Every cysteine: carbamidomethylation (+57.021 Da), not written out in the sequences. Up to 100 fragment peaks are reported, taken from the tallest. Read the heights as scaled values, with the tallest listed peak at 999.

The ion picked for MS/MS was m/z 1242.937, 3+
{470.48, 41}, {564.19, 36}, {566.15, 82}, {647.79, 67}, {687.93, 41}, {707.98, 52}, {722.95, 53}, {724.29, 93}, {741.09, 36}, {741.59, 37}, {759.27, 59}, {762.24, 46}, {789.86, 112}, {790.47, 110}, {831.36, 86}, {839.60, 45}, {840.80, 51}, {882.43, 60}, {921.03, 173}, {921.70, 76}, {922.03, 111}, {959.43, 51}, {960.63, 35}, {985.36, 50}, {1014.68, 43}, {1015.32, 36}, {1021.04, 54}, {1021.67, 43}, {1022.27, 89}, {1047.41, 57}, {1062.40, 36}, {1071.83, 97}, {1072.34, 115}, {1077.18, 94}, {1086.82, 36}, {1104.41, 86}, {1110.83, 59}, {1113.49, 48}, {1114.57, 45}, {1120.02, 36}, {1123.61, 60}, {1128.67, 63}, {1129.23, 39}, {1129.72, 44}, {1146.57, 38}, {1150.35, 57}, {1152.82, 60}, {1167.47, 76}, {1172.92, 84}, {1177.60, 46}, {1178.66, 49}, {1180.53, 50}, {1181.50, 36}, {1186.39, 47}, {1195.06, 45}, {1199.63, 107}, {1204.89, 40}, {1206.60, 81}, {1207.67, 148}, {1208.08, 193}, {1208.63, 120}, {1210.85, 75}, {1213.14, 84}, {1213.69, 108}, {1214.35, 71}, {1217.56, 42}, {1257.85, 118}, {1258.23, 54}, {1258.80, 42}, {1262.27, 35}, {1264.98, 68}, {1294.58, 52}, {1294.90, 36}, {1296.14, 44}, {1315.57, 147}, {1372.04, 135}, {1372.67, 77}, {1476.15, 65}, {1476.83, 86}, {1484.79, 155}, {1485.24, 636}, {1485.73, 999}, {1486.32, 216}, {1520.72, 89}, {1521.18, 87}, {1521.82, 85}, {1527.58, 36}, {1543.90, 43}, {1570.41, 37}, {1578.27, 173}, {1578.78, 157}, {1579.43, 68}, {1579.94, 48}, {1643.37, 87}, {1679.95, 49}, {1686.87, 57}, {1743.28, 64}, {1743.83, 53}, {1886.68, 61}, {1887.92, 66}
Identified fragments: 882.43 y7, 1110.83 y9, 1207.67 y10, 1294.90 y11, 1578.78 y14, 789.86 y14(2+), 921.03 y16(2+), 1021.04 y18(2+), 1071.83 y19(2+), 1257.85 y22(2+), 1372.04 y24(2+), 1485.24 y26(2+), 1520.72 y27(2+), 1578.27 y28(2+), 759.27 b7, 985.36 b9, 1213.69 b11, 1686.87 b15
Best hit: ELSNEDAPENNPQFTTVYVGNLSPEVTQLDLHR (confidence 0.99)
Modifications: none
Formula: C161H248N44O58
Share of listed intensity explained: 27%
Bonds covered: 13 of 32
Precursor neutral mass: 3725.789 Da

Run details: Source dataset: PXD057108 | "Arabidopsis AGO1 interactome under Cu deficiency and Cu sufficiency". The sample derives from Arabidopsis thaliana. Seedlings grown 12 days on Cu-sufficient or Cu-deficient plates; TST-AGO1 complexes purified on Strep-Tactin XT; short SDS-PAGE, in-gel trypsin digestion, C18 desalting; nanoLC C18 60 min gradient, Orbitrap Fusion positive DDA Top50 with CID ion-trap MS/MS. Sample conditions: strain: Col-0; material: seedlings; time: 12 days growth; extract: Strep-Tactin affinity purification of TST-AGO1 complexes. Proteolysis: trypsin. Measured on Orbitrap Fusion (CID). Fragment tolerance: 0.5 m/z.